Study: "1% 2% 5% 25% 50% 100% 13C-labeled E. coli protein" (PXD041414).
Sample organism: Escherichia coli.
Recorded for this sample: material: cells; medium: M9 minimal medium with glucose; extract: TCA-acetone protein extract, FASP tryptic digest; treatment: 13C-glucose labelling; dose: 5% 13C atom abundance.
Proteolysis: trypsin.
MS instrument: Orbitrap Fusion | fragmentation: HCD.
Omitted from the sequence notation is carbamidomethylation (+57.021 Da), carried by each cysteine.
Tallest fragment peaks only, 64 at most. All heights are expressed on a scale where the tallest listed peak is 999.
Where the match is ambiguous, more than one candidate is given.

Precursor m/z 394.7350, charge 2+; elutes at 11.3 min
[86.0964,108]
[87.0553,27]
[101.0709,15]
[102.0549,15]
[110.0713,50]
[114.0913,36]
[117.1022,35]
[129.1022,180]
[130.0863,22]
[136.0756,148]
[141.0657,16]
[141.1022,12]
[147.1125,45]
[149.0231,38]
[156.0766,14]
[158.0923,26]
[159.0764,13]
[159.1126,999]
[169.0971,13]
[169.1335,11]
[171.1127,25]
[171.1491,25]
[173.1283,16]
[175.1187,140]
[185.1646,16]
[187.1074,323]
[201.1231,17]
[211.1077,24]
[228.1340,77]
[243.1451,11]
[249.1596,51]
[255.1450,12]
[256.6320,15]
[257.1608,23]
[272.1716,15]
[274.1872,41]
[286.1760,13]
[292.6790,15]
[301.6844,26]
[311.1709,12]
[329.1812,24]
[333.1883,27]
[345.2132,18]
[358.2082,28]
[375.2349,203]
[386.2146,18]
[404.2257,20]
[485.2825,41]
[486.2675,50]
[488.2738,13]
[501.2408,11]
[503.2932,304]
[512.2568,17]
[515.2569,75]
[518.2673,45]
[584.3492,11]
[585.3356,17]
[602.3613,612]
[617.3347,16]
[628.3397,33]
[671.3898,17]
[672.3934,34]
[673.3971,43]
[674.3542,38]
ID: SVVQTVR
Conf.: confident, 99%
Theoretical neutral mass: 787.4552 Da
Error: +0.3 ppm
Share of listed intensity explained: 69%
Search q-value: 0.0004
Protein match: Outer membrane protein TolC (tolC, P02930)
Residues: 344-350
Assigned peaks: 101.0709 = imm Q | 158.0923 = y1-17 | 159.1126 = a2 | 169.0971 = b2-18 | 173.1283 = internal TV-28 | 175.1187 = y1 | 187.1074 = b2 | 201.1231 = internal TV | 228.1340 = internal VQ | 243.1451 = y4-18^2+ | 257.1608 = y2-17 | 274.1872 = y2 | 286.1760 = b3 | 292.6790 = y5-18^2+ | 301.6844 = y5^2+ | 311.1709 = internal VQT-18 | 329.1812 = internal VQT | 358.2082 = y3-17 | 375.2349 = y3 | 485.2825 = y4-18 | 486.2675 = y4-17 | 503.2932 = y4 | 584.3492 = y5-18 | 585.3356 = y5-17 | 602.3613 = y5